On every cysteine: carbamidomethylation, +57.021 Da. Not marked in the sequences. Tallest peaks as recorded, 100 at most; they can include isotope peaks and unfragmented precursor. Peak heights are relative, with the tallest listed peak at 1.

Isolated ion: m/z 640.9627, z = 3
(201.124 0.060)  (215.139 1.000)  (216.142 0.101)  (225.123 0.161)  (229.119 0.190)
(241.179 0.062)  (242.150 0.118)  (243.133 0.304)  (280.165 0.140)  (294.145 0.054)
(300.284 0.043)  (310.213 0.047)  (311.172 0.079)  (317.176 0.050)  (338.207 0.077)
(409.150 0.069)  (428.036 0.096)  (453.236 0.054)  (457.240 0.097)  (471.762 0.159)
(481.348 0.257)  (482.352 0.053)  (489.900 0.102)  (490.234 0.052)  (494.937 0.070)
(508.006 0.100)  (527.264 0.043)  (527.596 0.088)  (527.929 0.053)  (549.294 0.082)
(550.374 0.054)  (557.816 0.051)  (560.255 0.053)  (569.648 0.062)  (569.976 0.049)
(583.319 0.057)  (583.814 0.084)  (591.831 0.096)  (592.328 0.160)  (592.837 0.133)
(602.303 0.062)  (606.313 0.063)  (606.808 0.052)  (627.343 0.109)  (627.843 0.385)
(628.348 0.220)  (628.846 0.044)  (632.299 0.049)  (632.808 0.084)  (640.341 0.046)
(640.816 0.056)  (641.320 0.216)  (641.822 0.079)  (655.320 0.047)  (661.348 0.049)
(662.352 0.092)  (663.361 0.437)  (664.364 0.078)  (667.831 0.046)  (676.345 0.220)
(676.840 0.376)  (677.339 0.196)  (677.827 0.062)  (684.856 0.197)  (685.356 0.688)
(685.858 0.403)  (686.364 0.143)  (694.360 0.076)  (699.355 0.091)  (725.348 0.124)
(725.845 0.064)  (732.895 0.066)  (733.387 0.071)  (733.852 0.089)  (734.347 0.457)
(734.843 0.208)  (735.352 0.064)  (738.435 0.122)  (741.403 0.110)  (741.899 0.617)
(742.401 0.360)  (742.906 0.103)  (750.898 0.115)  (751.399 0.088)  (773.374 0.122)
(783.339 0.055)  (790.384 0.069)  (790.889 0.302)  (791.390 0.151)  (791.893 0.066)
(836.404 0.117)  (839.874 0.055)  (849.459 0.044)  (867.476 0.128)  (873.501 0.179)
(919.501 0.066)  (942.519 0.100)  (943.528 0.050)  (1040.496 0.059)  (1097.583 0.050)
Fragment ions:
481.348,y4
241.179,y4 2+
836.404,y7 +GMS[Phospho]
1097.583,y9 +K[Label:2H(4)]E
549.294,y9 2+
783.339,y13 2+
839.874,y14 2+ +I
560.255,y14 3+
243.133,b2 +EI
550.374,y5-H3PO4
738.435,y7-H3PO4
867.476,y8-H3PO4
557.816,y10-H3PO4 2+
676.840,y12-H3PO4 2+
734.347,y13-H3PO4 2+
790.889,y14-H3PO4 2+
225.123,b2-H2O
338.207,b3-H2O
453.236,b4-H2O
215.139,a2
216.142,a2 iso1
482.352,y4 iso1
677.339,y12-H3PO4 2+ iso1
734.843,y13-H3PO4 2+ iso1
791.390,y14-H3PO4 2+ iso1
791.893,y14-H3PO4 2+ iso2
Ranked matches:
#1 EIIDAS[Phospho]DK[Label:2H(4)]EGMS[Phospho]PAK[Label:2H(4)]R[Label:13C(6)] (prob. 0.99)
Error: +0.8 ppm | Order taken from the database: E1-I2, D4-D7, K8-E9, G10-S12, P13-R16

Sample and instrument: The biological source of the sample is Homo sapiens. Recorded for this sample: strain: Jurkat (CD22BBz CAR clone) co-incubated with NALM6; material: cells; time: 15 min co-incubation; extract: phosphopeptides (TiO2 and Fe-NTA enrichment); fraction: high pH fraction 5. The proteins had been digested by trypsin. Note that the data were acquired on Q Exactive HF-X with HCD fragmentation.